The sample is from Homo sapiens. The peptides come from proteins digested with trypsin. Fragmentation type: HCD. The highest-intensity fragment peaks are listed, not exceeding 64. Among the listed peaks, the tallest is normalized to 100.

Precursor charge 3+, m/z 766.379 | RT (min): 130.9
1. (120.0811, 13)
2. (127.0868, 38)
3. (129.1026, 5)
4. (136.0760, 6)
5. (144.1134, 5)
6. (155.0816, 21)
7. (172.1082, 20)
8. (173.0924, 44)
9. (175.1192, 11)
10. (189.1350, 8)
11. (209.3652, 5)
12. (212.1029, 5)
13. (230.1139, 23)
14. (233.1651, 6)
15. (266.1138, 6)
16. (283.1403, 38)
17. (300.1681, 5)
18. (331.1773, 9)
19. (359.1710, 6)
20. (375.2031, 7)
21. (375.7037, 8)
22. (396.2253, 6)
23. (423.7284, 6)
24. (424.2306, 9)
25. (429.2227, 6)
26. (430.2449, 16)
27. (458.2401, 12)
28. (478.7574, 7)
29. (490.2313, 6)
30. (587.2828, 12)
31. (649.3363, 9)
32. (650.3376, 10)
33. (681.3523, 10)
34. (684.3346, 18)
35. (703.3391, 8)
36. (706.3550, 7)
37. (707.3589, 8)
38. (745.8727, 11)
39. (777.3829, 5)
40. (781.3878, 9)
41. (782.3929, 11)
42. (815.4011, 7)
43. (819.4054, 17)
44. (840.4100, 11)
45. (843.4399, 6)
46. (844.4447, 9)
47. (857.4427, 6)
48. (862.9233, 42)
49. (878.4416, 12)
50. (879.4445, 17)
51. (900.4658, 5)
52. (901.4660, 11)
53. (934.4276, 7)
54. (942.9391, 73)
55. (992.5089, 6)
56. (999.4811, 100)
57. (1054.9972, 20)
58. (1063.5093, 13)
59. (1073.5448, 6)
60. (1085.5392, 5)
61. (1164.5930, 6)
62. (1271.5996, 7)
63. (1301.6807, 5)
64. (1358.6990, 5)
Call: (+43.01)-KQLC(+57.02)SFEIYEVPWENRR
Conf.: high, 99%
Monoisotopic mass: 2296.1059 Da
Explained intensity: 50%
Bonds covered: 11 of 16
Species: Homo sapiens
Observed mass: 2296.115 Da
Order not fixed by the main ion series: I8-Y9, P12-R16
Labelled peaks: y1 at 175.1192, y6 at 857.4427, y6++ at 429.2227, y7++ at 478.7574, y8 at 1085.5392, y10++ at 681.3523, y11++ at 745.8727, y12++ at 819.4054, y13++ at 862.9233, y14++ at 942.9391, y15++ at 999.4811, y16++ at 1063.5093, b1 at 172.1082, b2 at 300.1681, y6-NH3 at 840.4100, y14-NH3++ at 934.4276, y16-NH3++ at 1054.9972, b2-NH3 at 283.1403, b3-NH3 at 396.2253, a1 at 144.1134, imm. F at 120.0811, imm. Y at 136.0760